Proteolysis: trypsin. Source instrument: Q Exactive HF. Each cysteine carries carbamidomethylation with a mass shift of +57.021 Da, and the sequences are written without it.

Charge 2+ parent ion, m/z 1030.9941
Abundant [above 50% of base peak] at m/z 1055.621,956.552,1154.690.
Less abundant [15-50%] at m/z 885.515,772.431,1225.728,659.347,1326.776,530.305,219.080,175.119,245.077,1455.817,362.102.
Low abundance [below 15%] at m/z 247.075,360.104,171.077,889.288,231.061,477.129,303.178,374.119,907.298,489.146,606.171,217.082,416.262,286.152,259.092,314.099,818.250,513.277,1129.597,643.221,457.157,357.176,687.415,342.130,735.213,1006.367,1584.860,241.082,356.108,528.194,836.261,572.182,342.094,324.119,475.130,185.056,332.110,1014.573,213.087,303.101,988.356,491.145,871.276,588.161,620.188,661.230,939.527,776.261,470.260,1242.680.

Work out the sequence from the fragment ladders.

Precursor at m/z 1030.9941 and 2+, hence neutral mass 2059.974 Da.

y ladder (C-terminus first), start = water + proton (19.018):
y1 175.119: +156.101 = R
y2 303.178: +128.059 = Q
y3 416.262: +113.084 = L/I
y4 530.305: +114.043 = N
y5 659.347: +129.042 = E
y6 772.431: +113.084 = L/I
y7 885.515: +113.084 = L/I
y8 956.552: +71.037 = A
y9 1055.621: +99.069 = V
y10 1154.690: +99.069 = V
y11 1225.728: +71.038 = A
y12 1326.776: +101.048 = T
y13 1455.817: +129.041 = E
y14 1584.860: +129.043 = E
From the last y ion to the intact peptide (MH+): 476.12 = a gap that this step does not resolve

The b-ion series, read from the N-terminus, with a start of 1.007 (one proton):
b2 247.075: +246.068 = perhaps D + M (order unknown)
b3 362.102: +115.027 = D
b4 477.129: +115.027 = D
b5 606.171: +129.042 = E
b6 735.213: +129.042 = E
b7 836.261: +101.048 = T
b8 907.298: +71.037 = A
b9 1006.367: +99.069 = V

Sequence with mass gaps: <gap 246.068>DDEETAVVALLENLQR. Mass does not tell L from I, so L stands for either.

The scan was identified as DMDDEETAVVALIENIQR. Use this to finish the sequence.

246.068: DM, 246.067 by calculation
Whole peptide: calculated 2059.973 Da, measured 2059.974.

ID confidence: confident
Explained peaks: y1 175.119 | y2 303.178 | y3 416.262 | y4 530.305 | y5 659.347 | y6 772.431 | y7 885.515 | y8 956.552 | y9 1055.621 | y10 1154.690 | y11 1225.728 | y12 1326.776 | y13 1455.817 | y14 1584.860 | b2 247.075 | b3 362.102 | b4 477.129 | b5 606.171 | b6 735.213 | b7 836.261 | b8 907.298 | b9 1006.367 | y2-NH3 286.152 | y4-NH3 513.277 | y8-NH3 939.527 | b5-H2O 588.161 | b7-H2O 818.250 | b8-H2O 889.288 | b9-H2O 988.356 | a2 219.080 | int. DE-CO 217.082 | int. DD 231.061 | int. EE-H2O 241.082 | int. DE 245.077 | int. EE 259.092 | int. DDE-H2O 342.094 | int. DEE-H2O 356.108 | int. IEN 357.176 | int. DDE 360.104 | int. DEE 374.119 | int. LIEN 470.260 | int. DDEE 489.146 | int. MDDE 491.145